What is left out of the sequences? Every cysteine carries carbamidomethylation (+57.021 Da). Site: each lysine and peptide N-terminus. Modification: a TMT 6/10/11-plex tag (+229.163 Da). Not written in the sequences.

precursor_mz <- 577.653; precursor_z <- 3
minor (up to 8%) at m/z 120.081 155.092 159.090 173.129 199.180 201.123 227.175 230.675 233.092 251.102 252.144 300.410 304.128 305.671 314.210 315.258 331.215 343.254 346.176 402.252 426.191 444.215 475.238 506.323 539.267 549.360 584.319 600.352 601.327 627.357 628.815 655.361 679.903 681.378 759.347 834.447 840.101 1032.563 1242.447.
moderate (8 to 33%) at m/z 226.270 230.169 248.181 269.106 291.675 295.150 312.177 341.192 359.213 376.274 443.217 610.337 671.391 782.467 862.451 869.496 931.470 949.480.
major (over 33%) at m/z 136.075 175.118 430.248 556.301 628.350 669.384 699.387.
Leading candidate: EAPTAYSLLIMHR, almost certain
Modifications: only the fixed ones
Chemical formula: C75[13C]4H128N19[15N]O21S
Calculated monoisotopic mass: 1729.9388 Da
Explained intensity: 78%
Backbone bonds with an ion: 11 of 12
Protein match: Amidophosphoribosyltransferase (PPAT, Q06203)
Protein's organism: Homo sapiens
Order not fixed by the main ion series: P3-T4
Assigned peaks: 175.12: y1 | 312.18: y2 | 443.22: y3 | 556.30: y4 | 669.38: y5 | 782.47: y6 | 869.50: y7 | 1032.56: y8 | 359.21: b1 | 430.25: b2 | 628.35: b4 | 699.39: b5 | 862.45: b6 | 949.48: b7 | 295.15: y2-NH3 | 426.19: y3-NH3 | 610.34: b4-H2O | 681.38: b5-H2O | 931.47: b7-H2O | 331.22: a1 | 402.25: a2 | 600.35: a4 | 671.39: a5 | 834.45: a6 | 173.13: SL-CO internal | 199.18: LL-CO internal | 201.12: SL internal | 227.18: LL internal | 233.09: YS-H2O internal | 251.10: YS internal | 269.11: MH internal | 136.08: imm. Y | 230.17: intact tag

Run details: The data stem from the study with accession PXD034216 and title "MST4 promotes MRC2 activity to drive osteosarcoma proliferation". This sample is of Homo sapiens origin. Experimental condition: strain: SaOS-2; material: osteosarcoma cells; tmt mix: MST4 overexpression and empty vector control, three replicates each. The peptides result from digestion with trypsin. Instrument and fragmentation method: Orbitrap Fusion, HCD.